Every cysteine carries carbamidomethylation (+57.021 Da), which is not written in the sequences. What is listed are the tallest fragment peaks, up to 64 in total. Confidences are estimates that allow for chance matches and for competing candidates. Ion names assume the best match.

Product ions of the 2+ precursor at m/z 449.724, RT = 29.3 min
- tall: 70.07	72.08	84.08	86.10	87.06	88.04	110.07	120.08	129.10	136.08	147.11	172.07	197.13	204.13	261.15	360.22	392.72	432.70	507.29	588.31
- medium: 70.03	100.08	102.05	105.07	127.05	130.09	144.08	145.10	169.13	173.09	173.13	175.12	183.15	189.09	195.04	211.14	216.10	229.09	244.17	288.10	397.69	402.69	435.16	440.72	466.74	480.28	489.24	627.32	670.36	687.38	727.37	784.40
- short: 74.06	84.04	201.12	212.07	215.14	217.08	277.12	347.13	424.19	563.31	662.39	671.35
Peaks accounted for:
72.08,imm. V
84.08,imm. K-NH3
87.06,a1
120.08,imm. F
129.10,y1-H2O
130.09,y1-NH3
136.08,imm. Y
144.08,a2
147.11,y1
172.07,b2
204.13,y2
212.07,b3-NH3
229.09,b3
261.15,y3
360.22,y4
440.72,p-H2O²⁺
507.29,y5
670.36,y6
727.37,y7
784.40,y8
Possible peptides: {"NGGYFVGGK": "confident"}
Molecular formula: C41H59N11O12
Matched intensity: 48%
Precursor neutral mass: 897.433 Da
Stretches of unproven order: none

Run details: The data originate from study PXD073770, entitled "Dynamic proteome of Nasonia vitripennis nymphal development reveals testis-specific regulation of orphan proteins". Sample source (organism): Nasonia vitripennis. Digestion protease: trypsin. Analysis was carried out on Q Exactive HF.